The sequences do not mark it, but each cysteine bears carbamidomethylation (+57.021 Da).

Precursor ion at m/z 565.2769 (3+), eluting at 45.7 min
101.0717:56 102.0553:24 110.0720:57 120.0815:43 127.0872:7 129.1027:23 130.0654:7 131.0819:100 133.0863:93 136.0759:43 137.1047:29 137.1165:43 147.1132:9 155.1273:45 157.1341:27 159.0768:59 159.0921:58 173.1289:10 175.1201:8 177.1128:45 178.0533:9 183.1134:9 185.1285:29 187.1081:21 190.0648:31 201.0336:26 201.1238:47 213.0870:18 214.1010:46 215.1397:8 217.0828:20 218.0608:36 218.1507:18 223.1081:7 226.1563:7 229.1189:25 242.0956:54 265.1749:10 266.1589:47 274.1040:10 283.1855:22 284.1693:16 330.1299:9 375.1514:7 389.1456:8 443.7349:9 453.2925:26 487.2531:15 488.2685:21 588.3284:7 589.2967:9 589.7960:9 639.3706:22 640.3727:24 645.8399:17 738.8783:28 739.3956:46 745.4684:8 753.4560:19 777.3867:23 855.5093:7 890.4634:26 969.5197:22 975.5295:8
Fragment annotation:
ion	m/z
y_1	155.1273
y_2	284.1693
y_6	739.3956
y_8	975.5295
y_8^2	488.2685
y_10^2	588.3284
y_11^2	645.8399
y_12^2	738.8783
b_2	218.0608
y_1-H2O	137.1165
y_2-H2O	266.1589
a_2	190.0648
int WDS	389.1456
Q immonium	101.0717
E immonium	102.0553
H immonium	110.0720
W immonium	159.0921
Rank 1: GCWDSIHVVEVQEK(+8) (0.99)
PTMs: a heavy SILAC label on K14; Elemental formula: C67[13C]6H112N18[15N]2O24S; Mass error: +4.0 ppm; Share of listed intensity explained: 33%; Bond coverage: 7 of 13; From protein: F-actin-capping protein subunit beta (CAPZB, P47756); Observed mass: 1692.809 Da; Residues whose order the peaks leave open: G1-C2, S5-I6, H7-V8, V9-Q12

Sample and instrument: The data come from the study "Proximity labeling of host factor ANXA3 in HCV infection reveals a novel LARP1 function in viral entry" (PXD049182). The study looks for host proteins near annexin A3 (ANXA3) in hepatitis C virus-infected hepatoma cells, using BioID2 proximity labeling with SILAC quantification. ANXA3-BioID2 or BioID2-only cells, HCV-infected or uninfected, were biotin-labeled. Sample details: organism: Homo sapiens; hepatitis C virus; strain: Huh7.5; material: cell lysate streptavidin pull-down; extract: biotinylated proteins, streptavidin enrichment, in-gel trypsin digest. Cleavage enzyme: trypsin. Fragmentation: HCD; instrument: Q Exactive.